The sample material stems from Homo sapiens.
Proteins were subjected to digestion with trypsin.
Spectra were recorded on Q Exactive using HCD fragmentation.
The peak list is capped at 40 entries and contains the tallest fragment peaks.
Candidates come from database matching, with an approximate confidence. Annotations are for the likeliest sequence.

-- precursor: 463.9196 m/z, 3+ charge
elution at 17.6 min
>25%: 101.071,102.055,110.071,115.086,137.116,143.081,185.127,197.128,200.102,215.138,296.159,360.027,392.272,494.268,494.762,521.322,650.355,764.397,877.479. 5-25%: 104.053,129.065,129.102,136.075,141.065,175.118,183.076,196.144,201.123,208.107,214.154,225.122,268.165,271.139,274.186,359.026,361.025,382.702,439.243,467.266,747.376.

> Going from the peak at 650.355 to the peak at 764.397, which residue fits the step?
The observed gap, 114.042, agrees with the residue mass of asparagine (N), 114.043.

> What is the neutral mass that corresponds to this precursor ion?
In daltons, 1388.737, from (m/z − 1.00728) × 3.

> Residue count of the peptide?
12 residues long.

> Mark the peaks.
y1+ +R(+10): 185.127
y3+ +AK(+8): 392.272
y5+ +EE: 650.355
y6+ +N: 764.397
y6++: 382.702
y7+ +L: 877.479
y7++: 439.243
y6-NH3+: 747.376
y8-H2O++: 494.268
y8-NH3++: 494.762
b2-H2O+: 225.122
b3-H2O+: 296.159
a1+: 102.055
a2+: 215.138
int(AA-CO): 115.086
int(AA): 143.081
int(AQ): 200.102
int(AAQ): 271.139
Q immonium: 101.071

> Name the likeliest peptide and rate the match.
ELAAQLNEEAK(+8)R(+10), 0.99

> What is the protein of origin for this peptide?
FACT complex subunit SPT16 (SUPT16H, Q9Y5B9), residues 480 to 491.